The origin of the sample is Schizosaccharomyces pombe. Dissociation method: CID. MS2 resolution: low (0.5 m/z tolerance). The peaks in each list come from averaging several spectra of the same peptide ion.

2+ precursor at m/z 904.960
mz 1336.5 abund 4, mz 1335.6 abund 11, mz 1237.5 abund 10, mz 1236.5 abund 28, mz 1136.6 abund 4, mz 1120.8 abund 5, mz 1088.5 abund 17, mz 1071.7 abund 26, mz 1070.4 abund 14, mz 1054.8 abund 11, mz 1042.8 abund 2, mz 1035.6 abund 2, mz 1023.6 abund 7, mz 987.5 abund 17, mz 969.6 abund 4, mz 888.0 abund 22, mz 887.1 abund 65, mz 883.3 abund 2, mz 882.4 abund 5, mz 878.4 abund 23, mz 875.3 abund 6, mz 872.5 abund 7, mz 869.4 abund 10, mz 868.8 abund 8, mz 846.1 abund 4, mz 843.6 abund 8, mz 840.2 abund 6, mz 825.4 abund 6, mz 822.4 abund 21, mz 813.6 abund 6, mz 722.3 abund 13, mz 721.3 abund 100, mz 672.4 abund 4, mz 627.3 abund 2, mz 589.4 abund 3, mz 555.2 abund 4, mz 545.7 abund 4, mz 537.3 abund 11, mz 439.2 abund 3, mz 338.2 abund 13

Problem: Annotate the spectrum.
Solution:
| m/z | ion |
|---|---|
| 721.3 | y6 |
| 1236.5 | y11 |
| 822.4 | y7 |
| 987.5 | b10 |
| 1088.5 | b11 |
| 1070.4 | b11-H2O |
| 338.2 | y2 |
| 722.3 | y6 13C |
| 1335.6 | y12 |
| 537.3 | y4 |
| 1237.5 | y11 13C |
| 872.5 | a9 |
| 1023.6 | y9 |
| 882.4 | b9-H2O |
| 672.4 | b7 |
| 969.6 | b10-H2O |
| 555.2 | b6-H2O |
| 1336.5 | y12 13C |
| 883.3 | b9-H2O 13C |

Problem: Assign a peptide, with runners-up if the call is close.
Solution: LTSTAVVNNSTPSAQYR, probability 0.99

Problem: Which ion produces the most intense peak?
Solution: m/z 721.3 is identified as y6, representing the last 6 residues (PSAQYR), charge 1+.

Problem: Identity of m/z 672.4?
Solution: m/z 672.4 = b7; the first 7 residues (LTSTAVV), charge 1+.

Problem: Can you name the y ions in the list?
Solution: y2, y4, y6, y7, y9, y11 and y12.